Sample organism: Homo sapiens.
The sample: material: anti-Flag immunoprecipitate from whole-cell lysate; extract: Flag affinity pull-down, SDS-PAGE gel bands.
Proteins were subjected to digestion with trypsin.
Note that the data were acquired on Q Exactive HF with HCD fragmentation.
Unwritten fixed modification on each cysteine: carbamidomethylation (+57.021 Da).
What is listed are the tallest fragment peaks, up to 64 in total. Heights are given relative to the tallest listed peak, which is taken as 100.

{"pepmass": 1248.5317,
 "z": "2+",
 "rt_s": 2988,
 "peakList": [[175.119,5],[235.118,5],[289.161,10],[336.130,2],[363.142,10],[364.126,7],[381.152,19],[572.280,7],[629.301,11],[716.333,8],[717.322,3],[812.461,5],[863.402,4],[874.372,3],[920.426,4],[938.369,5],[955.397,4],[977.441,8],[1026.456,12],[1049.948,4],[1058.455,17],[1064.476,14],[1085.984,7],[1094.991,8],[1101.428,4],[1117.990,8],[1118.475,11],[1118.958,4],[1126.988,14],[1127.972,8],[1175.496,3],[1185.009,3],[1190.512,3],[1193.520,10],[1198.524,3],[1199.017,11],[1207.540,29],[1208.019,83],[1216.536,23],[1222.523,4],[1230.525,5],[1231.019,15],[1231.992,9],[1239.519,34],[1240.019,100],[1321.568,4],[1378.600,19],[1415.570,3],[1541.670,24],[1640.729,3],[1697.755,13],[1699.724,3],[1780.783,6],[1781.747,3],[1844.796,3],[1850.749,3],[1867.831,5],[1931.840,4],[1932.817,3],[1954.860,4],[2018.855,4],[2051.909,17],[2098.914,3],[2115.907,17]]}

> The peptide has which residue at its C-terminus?
Arginine, i.e. R.

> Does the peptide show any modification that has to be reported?
Yes: oxidation on M7.

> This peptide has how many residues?
Residue count: 24.

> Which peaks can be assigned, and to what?
y(1) +R	175.119
y(2) +N	289.161
y(5) +PGE	572.280
y(6) +G	629.301
y(7) +S	716.333
y(8) +F	863.402
y(9) +G	920.426
y(10) +G	977.441
y(11) +S	1064.476
y(12) +E	1193.520
y(13) +Q	1321.568
y(14) +G	1378.600
y(15) +Y	1541.670
y(16) +V	1640.729
y(17) +G	1697.755
y(18) +M(+15.99)	1844.796
y(19) +S	1931.840
y(20) +S	2018.855
y(21) +P	2115.907
y(21)++	1058.455
y(22)++ +H	1126.988
b(3) +QDH	381.152
b(9)	955.397
y(18)-CH4SO	1780.783
y(19)-CH4SO	1867.831
y(20)-CH4SO	1954.860
y(21)-CH4SO	2051.909
y(21)-CH4SO++	1026.456
y(21)-NH3++	1049.948
y(22)-CH4SO++	1094.991
y(22)-H2O++	1117.990
b(3)-H2O	363.142
b(3)-NH3	364.126
b(9)-NH3	938.369
b(10)-NH3	1101.428
b(13)-NH3	1415.570
b(18)-NH3	1850.749
p-CH4SO++	1216.536
p-H2O++	1239.519
p-NH3++	1240.019
internal HP	235.118

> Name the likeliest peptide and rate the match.
QDHPSSM(+15.99)GVYGQESGGFSGPGENR (high)

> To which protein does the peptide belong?
RNA-binding protein EWS (EWSR1, Q01844), residues 269 to 292.